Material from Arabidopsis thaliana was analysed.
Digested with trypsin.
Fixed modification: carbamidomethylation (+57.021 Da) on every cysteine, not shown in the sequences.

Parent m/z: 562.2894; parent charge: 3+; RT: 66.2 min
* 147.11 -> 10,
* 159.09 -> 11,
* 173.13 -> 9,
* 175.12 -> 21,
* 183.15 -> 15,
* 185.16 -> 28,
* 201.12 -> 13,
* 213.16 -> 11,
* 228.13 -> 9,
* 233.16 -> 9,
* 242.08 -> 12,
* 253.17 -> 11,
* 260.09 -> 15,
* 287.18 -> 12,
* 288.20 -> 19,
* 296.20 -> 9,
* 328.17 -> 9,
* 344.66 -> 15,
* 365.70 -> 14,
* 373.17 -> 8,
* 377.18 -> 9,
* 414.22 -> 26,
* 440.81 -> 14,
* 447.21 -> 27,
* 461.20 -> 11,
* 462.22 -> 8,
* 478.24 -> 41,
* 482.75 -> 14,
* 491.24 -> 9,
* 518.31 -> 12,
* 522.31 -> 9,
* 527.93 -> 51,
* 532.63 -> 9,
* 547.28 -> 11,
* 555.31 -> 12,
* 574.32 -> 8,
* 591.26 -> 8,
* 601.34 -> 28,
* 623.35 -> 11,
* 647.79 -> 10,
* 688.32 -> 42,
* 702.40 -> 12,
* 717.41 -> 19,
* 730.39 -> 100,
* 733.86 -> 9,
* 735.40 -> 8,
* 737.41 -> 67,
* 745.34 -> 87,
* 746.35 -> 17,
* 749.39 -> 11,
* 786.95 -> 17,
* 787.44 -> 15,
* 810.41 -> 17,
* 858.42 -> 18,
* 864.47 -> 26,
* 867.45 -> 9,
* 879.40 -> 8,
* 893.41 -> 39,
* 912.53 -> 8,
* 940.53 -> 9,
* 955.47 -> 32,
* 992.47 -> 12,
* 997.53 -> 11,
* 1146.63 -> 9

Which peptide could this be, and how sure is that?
{"IRPSFEPLGPEEADK": "99%"}

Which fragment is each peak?
730.39 [b6] | 745.34 [y7] | 688.32 [y6] | 478.24 [y9++] | 955.47 [y9] | 601.34 [b5] | 414.22 [b7++] | 175.12 [b3-H2O++] | 858.42 [y8] | 810.41 [b7-NH3] | 344.66 [y6++] | 365.70 [b6++] | 253.17 [b2-NH3] | 461.20 [internal-PSFE] | 147.11 [y1] | 940.53 [b8] | 462.22 [y4] | 373.17 [y7++] | 591.26 [y5] | 912.53 [a8]

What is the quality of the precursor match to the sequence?
Theoretical m/z = 562.2895, thus error = -0.3 ppm.

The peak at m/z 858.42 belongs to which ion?
At m/z 858.42: y8, corresponding to the last 8 residues (LGPEEADK), charge 1+.

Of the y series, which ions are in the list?
y1, y4, y5, y6, y7, y8 and y9.